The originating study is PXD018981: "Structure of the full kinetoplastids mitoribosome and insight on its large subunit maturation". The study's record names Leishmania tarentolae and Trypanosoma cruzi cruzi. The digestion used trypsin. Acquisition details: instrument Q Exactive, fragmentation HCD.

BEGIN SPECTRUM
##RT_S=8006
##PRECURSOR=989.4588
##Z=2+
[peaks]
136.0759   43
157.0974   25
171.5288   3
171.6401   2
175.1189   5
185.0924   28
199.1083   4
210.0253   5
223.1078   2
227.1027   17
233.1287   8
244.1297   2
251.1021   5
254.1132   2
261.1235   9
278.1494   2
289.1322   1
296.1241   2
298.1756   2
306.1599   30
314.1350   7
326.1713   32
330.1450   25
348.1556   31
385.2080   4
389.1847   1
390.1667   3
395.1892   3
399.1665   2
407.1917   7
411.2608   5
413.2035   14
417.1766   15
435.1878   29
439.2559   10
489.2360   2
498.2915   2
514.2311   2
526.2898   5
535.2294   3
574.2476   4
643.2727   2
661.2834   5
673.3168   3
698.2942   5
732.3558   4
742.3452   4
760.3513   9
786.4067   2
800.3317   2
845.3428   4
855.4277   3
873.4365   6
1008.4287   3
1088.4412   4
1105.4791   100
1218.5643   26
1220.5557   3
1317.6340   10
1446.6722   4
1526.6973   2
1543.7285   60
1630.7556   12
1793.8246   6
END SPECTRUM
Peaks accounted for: 175.1189 [y1 +R] | 306.1599 [y2 +M] | 535.2294 [y4 +ND] | 698.2942 [y5 +Y] | 1008.4287 [y7 +YF] | 1105.4791 [y8 +P] | 1218.5643 [y9 +I] | 1317.6340 [y10 +V] | 1446.6722 [y11 +E] | 1543.7285 [y12 +P] | 1630.7556 [y13 +S] | 1793.8246 [y14 +Y] | 185.0924 [b2 +SP] | 348.1556 [b3 +Y] | 435.1878 [b4 +S] | 661.2834 [b6 +PE] | 760.3513 [b7 +V] | 873.4365 [b8 +I] | 289.1322 [y2-17] | 1526.6973 [y12-17] | 330.1450 [b3-18] | 417.1766 [b4-18] | 514.2311 [b5-18] | 643.2727 [b6-18] | 742.3452 [b7-18] | 855.4277 [b8-18] | 157.0974 [a2] | 407.1917 [a4] | 732.3558 [a7] | 199.1083 [PE-28 internal] | 223.1078 [YS-28 internal] | 227.1027 [PE internal] | 233.1287 [PY-28 internal] | 251.1021 [YS internal] | 261.1235 [PY internal] | 296.1241 [SPE-18 internal] | 314.1350 [SPE internal] | 326.1713 [PEV internal] | 413.2035 [SPEV internal] | 439.2559 [PEVI internal] | 574.2476 [PYSPE internal] | 673.3168 [PYSPEV internal] | 800.3317 [PYFYND internal] | 136.0759 [immonium Y]
Interpretation: SPYSPEVIPYFYNDMR - very strong
Calculated monoisotopic mass: 1976.8978 Da | Mass error: +2.6 ppm | Cleavages seen: 12 of 15 | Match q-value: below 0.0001 | Protein match: Uncharacterized protein (LtaPh_3510000, A0A640KYG1) | Position in protein: 533-548